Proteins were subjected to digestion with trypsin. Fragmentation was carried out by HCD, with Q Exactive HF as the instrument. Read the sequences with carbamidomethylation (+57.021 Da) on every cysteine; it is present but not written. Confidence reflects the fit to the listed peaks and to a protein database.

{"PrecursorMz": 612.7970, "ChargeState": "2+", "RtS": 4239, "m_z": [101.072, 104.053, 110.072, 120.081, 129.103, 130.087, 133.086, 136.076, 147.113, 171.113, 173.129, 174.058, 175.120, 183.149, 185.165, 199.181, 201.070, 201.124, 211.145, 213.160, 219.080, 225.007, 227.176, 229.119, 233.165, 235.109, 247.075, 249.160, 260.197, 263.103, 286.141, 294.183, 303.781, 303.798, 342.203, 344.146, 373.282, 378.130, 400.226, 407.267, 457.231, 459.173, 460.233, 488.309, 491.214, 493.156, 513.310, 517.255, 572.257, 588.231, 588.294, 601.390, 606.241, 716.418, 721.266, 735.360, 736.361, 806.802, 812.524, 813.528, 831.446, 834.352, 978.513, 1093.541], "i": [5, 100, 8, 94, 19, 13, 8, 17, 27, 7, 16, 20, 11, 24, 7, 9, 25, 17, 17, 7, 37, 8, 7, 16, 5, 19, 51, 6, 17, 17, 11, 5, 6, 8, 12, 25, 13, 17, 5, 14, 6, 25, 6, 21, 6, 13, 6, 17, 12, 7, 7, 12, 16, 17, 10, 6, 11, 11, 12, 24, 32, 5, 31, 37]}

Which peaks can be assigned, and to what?
y1 +K at 147.113, y2 +L at 260.197, y3 +L at 373.282, y4 +D at 488.309, y5 +I at 601.390, y6 +D at 716.418, y7 +D at 831.446, y8 +F at 978.513, y9 +D at 1093.541, b2 +MD at 247.075, y1-H2O at 129.103, y1-NH3 at 130.087, a2 at 219.080, int. LL-CO at 199.181, int. LL at 227.176, int. DF-CO at 235.109, int. DF at 263.103, int. IDL at 342.203, int. DDI at 344.146, int. DFD at 378.130, int. DIDL at 457.231, int. DDID at 459.173, int. FDDI at 491.214, int. DFDD at 493.156, imm(M) at 104.053, imm(F) at 120.081

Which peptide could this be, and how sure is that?
MDFDDIDLLK (prob. 99%)
Another precursor seems to contribute: VEWQDNTILFAGGMPR/3 at m/z 611.97, with y1 at 175.120, b2 at 229.119, y4 at 460.233, y5 at 517.255, y6 at 588.294, y7 at 735.360